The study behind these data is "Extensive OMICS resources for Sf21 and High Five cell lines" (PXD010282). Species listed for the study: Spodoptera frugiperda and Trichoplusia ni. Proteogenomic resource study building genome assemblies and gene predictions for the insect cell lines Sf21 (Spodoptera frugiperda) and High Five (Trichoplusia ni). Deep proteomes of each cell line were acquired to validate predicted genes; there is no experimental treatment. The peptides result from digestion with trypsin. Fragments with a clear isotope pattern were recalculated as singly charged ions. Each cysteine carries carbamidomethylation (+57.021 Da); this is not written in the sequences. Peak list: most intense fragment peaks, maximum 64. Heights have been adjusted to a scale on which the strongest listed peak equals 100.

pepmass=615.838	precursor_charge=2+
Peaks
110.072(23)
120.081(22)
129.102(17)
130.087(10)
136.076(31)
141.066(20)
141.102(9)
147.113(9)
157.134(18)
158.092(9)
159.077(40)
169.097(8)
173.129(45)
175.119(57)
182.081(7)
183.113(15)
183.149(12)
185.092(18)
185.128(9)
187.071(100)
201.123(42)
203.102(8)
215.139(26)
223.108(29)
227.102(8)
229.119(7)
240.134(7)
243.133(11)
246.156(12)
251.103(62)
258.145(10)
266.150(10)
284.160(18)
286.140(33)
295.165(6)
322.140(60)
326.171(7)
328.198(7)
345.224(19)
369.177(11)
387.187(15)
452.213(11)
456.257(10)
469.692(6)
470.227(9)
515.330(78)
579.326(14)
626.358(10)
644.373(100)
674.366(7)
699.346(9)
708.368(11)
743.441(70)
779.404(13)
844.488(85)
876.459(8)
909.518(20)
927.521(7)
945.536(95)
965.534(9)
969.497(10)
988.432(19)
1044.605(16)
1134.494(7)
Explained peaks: 644.37 (y6); 187.07 (b2); 945.54 (y9); 844.49 (y8); 515.33 (y5); 743.44 (y7); 175.12 (y1); 173.13 (internal VT-CO); 201.12 (internal VT); 159.08 (a2); 286.14 (b3); 345.22 (y3); 185.09 (internal TT-H2O); 1044.61 (y10); 183.11 (internal VT-H2O); 387.19 (b4); 246.16 (y2); 369.18 (b4-H2O); 258.15 (a3); 626.36 (y6-H2O); 158.09 (y1-NH3); 470.23 (b5-H2O); 203.10 (internal TT); 328.20 (y3-NH3); 927.52 (y9-H2O); 229.12 (internal EV)
Possible identities: {"GEVTTVEGIVAR": "high, 99%"}
Intensity explained: 61%; Backbone bonds with an ion: 9 of 11; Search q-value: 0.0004; Neutral mass: 1229.661 Da; Order not fixed by the main ion series: G1-E2, G8-I9